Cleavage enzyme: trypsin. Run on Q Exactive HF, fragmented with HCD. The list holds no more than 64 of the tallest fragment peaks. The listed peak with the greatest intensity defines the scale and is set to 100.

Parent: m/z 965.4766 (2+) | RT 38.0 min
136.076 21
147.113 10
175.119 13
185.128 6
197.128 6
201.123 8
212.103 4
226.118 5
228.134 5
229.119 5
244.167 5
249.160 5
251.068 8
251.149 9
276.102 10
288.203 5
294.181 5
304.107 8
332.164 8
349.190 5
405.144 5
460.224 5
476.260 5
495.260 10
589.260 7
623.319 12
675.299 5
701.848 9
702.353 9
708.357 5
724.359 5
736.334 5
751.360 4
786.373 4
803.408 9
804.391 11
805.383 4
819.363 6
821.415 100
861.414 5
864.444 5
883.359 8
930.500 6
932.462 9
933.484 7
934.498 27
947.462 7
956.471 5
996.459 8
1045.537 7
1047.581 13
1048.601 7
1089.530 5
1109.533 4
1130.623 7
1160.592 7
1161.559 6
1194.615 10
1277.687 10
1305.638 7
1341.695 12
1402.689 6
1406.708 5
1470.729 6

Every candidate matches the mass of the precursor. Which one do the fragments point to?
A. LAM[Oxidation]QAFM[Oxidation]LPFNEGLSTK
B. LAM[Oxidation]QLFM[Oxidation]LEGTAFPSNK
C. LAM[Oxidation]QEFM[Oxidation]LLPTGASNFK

Candidate C: LAM[Oxidation]QEFM[Oxidation]LLPTGASNFK. The counts of b and y ions that match are 5 for A, 7 for B and 19 for C.

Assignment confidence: firm
Peak identities:
ion	m/z
y(1)+	147.113
b(2)+	185.128
internal M[Oxidation]Q	276.102
y(2)+	294.181
b(3)+	332.164
internal M[Oxidation]QE	405.144
b(4)+	460.224
y(4)+	495.260
b(5)+	589.260
y(6)+	623.319
y(7)+	724.359
b(6)+	736.334
y(8)-H2O+	803.408
y(8)-NH3+	804.391
y(8)+	821.415
b(7)+	883.359
y(9)+	934.498
parent-H2O++	956.471
b(8)+	996.459
b(9)-CH4SO+	1045.537
y(10)+	1047.581
b(9)+	1109.533
y(11)-CH4SO+	1130.623
y(11)+	1194.615
y(12)-CH4SO+	1277.687
y(12)+	1341.695
y(13)+	1470.729